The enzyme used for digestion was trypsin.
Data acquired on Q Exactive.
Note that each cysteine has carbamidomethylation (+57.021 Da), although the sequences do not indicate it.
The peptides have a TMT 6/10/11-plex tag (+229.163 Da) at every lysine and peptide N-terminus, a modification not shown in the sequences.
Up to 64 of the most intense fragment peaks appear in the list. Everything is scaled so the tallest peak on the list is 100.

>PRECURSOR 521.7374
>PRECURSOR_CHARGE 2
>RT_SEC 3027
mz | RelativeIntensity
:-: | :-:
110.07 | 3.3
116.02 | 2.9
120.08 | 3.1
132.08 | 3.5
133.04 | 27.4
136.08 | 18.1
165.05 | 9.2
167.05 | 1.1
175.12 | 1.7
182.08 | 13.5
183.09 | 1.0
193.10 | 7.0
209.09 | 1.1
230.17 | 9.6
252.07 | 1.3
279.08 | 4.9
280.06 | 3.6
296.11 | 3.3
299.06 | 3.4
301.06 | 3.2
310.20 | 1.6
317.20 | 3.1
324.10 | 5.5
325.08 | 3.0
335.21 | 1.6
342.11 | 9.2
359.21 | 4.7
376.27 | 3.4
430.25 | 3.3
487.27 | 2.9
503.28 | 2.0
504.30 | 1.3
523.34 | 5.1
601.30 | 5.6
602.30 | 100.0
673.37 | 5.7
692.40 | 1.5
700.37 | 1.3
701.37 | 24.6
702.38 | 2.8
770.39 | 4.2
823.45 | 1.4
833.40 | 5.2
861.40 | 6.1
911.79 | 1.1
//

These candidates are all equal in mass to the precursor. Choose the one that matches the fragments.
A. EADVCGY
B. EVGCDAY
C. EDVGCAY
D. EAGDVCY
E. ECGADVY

EAGDVCY, labeled D.

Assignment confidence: 0.99
Interpreted peaks:
* 133.04 = immonium C(cam)
* 136.08 = immonium Y
* 182.08 = y1+
* 183.09 = y1+ isotope
* 230.17 = whole tag
* 324.10 = y2-H2O+
* 342.11 = y2+
* 359.21 = b1+
* 430.25 = b2+
* 487.27 = b3+
* 602.30 = b4+
* 673.37 = a5+
* 701.37 = b5+
* 833.40 = a6+
* 861.40 = b6+